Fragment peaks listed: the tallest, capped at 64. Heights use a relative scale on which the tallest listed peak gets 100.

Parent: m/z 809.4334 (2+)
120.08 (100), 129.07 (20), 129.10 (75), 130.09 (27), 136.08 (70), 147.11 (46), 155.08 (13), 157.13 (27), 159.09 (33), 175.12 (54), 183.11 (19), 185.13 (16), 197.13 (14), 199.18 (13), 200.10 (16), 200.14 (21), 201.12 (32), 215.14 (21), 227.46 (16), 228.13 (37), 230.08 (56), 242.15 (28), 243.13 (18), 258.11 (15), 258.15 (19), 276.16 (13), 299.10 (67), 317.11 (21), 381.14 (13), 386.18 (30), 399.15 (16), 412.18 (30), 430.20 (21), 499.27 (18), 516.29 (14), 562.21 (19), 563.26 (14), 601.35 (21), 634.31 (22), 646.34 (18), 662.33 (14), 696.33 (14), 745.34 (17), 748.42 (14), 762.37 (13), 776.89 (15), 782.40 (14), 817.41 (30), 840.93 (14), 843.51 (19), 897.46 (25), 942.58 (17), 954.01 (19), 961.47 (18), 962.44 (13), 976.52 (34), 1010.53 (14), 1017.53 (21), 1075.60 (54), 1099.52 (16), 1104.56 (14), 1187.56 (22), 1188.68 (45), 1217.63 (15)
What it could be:
1) NDSIIVDIFHGLFK: 99%
Formula: C76H116N18O21 | Matched intensity: 39% | Cleavages seen: 8 of 13 | Neutral mass: 1616.852 Da | Stretches of unproven order: N1-D2, D7-I8, H10-F13
Fragment matches: {"120.08": "Imm-F", "129.10": "y(1)-H2O", "130.09": "y(1)-NH3", "147.11": "y(1)", "230.08": "b(2)", "299.10": "b(3)-H2O", "317.11": "b(3)", "412.18": "b(4)-H2O", "430.20": "b(4)", "601.35": "y(5)", "748.42": "y(6)", "976.52": "y(8)", "1017.53": "b(9)", "1075.60": "y(9)", "1188.68": "y(10)"}

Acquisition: Single run from the rat cardiomyoblast cell line H9c2, labelled GA. Sample details: strain: H9c2. Cleaved with trypsin. Fragmentation = HCD.